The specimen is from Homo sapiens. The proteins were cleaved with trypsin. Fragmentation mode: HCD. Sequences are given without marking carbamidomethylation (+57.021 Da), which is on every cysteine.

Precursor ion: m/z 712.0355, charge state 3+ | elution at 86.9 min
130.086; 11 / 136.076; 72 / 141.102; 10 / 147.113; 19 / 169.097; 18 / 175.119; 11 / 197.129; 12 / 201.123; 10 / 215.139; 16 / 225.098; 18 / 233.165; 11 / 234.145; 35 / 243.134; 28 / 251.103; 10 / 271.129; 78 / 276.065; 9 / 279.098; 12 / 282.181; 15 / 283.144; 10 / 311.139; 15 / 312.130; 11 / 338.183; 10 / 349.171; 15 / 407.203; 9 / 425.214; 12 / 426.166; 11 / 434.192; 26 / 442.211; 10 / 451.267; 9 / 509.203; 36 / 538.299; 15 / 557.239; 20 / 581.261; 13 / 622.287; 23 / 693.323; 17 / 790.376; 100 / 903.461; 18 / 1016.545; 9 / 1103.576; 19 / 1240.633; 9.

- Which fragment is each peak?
  y1-NH3	130.086
Y immonium	136.076
PA-CO internal	141.102
y1	147.113
PA internal	169.097
LS internal	201.123
SH internal	225.098
y2	234.145
a2	243.134
DY-CO internal	251.103
b2	271.129
CD internal	276.065
DY internal	279.098
LPA internal	282.181
YF-CO internal	283.144
YF internal	311.139
SHS internal	312.130
LSH internal	338.183
y3	349.171
LSHS internal	425.214
DYF internal	426.166
b3	434.192
PALC internal	442.211
LLSH internal	451.267
y4	509.203
PALCD internal	557.239
b4	581.261
y5	622.287
y6	693.323
y7	790.376
y8	903.461
y9	1016.545
y10	1103.576
y11	1240.633

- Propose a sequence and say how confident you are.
  [Acetyl]-LDYFLLSHSLLPALCDSK (firm)

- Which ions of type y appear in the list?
  y1, y2, y3, y4, y5, y6, y7, y8, y9, y10 and y11.

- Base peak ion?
  The peak at m/z 790.376 is assigned to y7, which represents the last 7 residues (PALCDSK), charge 1+.

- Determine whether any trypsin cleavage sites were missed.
  No missed sites.

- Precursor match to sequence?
  Theoretical m/z 712.0345; mass error +1.4 ppm.